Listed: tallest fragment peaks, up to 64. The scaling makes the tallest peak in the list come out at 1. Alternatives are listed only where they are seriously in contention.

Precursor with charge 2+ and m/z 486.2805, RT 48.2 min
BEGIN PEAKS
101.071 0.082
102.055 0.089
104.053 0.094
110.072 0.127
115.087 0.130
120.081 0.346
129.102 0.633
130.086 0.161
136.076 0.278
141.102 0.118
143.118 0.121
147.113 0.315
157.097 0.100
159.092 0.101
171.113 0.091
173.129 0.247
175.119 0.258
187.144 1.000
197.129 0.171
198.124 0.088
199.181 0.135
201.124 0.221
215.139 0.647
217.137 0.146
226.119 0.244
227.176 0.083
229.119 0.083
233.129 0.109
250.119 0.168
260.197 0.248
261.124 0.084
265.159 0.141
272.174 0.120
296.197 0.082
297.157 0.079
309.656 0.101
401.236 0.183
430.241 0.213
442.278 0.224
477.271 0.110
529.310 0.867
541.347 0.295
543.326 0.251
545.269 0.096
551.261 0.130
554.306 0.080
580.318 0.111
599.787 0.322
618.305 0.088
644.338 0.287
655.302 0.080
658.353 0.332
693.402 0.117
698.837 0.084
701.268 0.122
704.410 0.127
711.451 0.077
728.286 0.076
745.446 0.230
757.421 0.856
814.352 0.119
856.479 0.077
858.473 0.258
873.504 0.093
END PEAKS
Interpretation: ITVDIGTPR (very strong)
Modifications: none; Calculated monoisotopic mass: 970.5447 Da; Cleavages seen: 7 of 8; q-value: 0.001; Observed mass: 970.546 Da; Order not fixed by the main ion series: G6-T7
Assignments:
BEGIN PEAKS
101.071 0.082 = ?
102.055 0.089 = ?
104.053 0.094 = ?
110.072 0.127 = ?
115.087 0.130 = ?
120.081 0.346 = ?
129.102 0.633 = ?
130.086 0.161 = ?
136.076 0.278 = ?
141.102 0.118 = ?
143.118 0.121 = ?
147.113 0.315 = ?
157.097 0.100 = ?
159.092 0.101 = ?
171.113 0.091 = ?
173.129 0.247 = ?
175.119 0.258 = y1
187.144 1.000 = a2
197.129 0.171 = b2-H2O
198.124 0.088 = ?
199.181 0.135 = ?
201.124 0.221 = ?
215.139 0.647 = b2
217.137 0.146 = ?
226.119 0.244 = ?
227.176 0.083 = ?
229.119 0.083 = ?
233.129 0.109 = ?
250.119 0.168 = ?
260.197 0.248 = ?
261.124 0.084 = ?
265.159 0.141 = ?
272.174 0.120 = y2
296.197 0.082 = b3-H2O
297.157 0.079 = ?
309.656 0.101 = ?
401.236 0.183 = ?
430.241 0.213 = y4
442.278 0.224 = ?
477.271 0.110 = precursor-H2O++
529.310 0.867 = ?
541.347 0.295 = ?
543.326 0.251 = y5
545.269 0.096 = ?
551.261 0.130 = ?
554.306 0.080 = ?
580.318 0.111 = ?
599.787 0.322 = ?
618.305 0.088 = ?
644.338 0.287 = ?
655.302 0.080 = ?
658.353 0.332 = y6
693.402 0.117 = ?
698.837 0.084 = ?
701.268 0.122 = ?
704.410 0.127 = ?
711.451 0.077 = ?
728.286 0.076 = ?
745.446 0.230 = ?
757.421 0.856 = y7
814.352 0.119 = ?
856.479 0.077 = ?
858.473 0.258 = y8
873.504 0.093 = ?
END PEAKS

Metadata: Material from Cricetulus griseus was analysed. The protein sample was treated with trypsin for digestion. Instrument used: Orbitrap Eclipse. Fragmentation used: HCD.